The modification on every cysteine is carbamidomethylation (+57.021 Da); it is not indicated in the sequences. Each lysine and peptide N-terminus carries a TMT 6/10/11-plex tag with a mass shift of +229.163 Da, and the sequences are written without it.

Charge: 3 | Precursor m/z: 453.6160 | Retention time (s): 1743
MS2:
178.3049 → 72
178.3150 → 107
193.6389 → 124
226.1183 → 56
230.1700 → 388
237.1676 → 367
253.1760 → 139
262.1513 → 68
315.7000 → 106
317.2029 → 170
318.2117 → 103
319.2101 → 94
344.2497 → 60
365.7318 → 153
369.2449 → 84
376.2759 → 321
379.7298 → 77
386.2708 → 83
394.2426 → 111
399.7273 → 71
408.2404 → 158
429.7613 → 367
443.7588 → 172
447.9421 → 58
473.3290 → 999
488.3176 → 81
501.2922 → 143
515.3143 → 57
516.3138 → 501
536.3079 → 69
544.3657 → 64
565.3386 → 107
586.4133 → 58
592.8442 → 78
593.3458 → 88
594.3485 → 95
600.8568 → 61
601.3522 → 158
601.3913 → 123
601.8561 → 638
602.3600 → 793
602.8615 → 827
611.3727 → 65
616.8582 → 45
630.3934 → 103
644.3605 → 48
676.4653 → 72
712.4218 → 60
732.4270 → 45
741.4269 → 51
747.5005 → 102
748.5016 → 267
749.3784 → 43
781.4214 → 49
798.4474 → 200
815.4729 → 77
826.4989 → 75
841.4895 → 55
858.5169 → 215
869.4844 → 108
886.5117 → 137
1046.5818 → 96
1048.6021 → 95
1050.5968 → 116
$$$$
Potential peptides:
#1 RFPQGAPK: 99%
Formula: C57[13C]8H105N15[15N]2O14; Theoretical neutral mass: 1357.8236 Da; Cleavages seen: 7 of 7; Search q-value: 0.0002
Ions assigned:
193.6389,b1++
226.1183,internal-GAP
230.1700,tag ion
237.1676,y2++
315.7000,b3++
376.2759,y1
379.7298,b4++
386.2708,b1
399.7273,b5-NH3++
408.2404,b5++
443.7588,b6++
447.9421,precursor-NH3+++
473.3290,y2
516.3138,b2-NH3
544.3657,y3
601.3913,y4
630.3934,b3
712.4218,y5-NH3
741.4269,b4-NH3
798.4474,b5-NH3
815.4729,b5
826.4989,y6
858.5169,a6
869.4844,b6-NH3
886.5117,b6

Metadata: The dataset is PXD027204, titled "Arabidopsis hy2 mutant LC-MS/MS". The analysed material came from Arabidopsis thaliana. Digestion protease: trypsin. Acquisition: HCD on Orbitrap Fusion Lumos.